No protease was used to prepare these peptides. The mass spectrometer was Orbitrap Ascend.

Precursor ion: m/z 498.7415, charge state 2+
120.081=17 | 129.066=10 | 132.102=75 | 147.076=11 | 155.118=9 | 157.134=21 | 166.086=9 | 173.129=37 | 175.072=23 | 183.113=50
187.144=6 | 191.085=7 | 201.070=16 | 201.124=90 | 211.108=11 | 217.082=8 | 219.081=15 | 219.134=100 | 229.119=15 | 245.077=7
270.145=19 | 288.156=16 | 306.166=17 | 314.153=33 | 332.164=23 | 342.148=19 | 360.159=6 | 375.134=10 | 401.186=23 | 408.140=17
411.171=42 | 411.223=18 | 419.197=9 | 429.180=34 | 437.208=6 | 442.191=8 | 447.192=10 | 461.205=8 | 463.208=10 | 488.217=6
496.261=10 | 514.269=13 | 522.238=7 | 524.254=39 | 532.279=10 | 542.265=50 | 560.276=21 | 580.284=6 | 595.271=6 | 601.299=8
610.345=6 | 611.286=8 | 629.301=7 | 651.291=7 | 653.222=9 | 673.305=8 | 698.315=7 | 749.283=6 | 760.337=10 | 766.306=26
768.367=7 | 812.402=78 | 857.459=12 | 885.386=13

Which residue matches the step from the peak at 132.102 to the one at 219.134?
The interval measures 87.032 and matches serine (S), residue mass 87.032.

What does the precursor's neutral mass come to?
Take the m/z, subtract 1.00728, multiply what remains by 2, and you get 995.468 Da.

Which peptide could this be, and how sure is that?
EVMSLMSSL - confident, 99%

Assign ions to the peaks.
132.102: y1
147.076: SS-CO internal
175.072: SS internal
191.085: MS-CO internal
201.070: MS-H2O internal
201.124: a2
211.108: b2-H2O
219.081: MS internal
219.134: y2
229.119: b2
288.156: y3-H2O
306.166: y3
332.164: a3
342.148: b3-H2O
360.159: b3
419.197: y4-H2O
429.180: b4-H2O
437.208: y4
447.192: b4
463.208: MSLM internal
532.279: y5-H2O
542.265: b5-H2O
560.276: b5
673.305: b6-H2O
760.337: b7-H2O
768.367: y7

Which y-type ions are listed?
y1, y2, y3, y4 and y7.

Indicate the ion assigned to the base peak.
The peak at m/z 219.134 is the ion y2, which here means the last 2 residues (SL), charge 1+.

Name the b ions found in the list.
b2, b3, b4 and b5.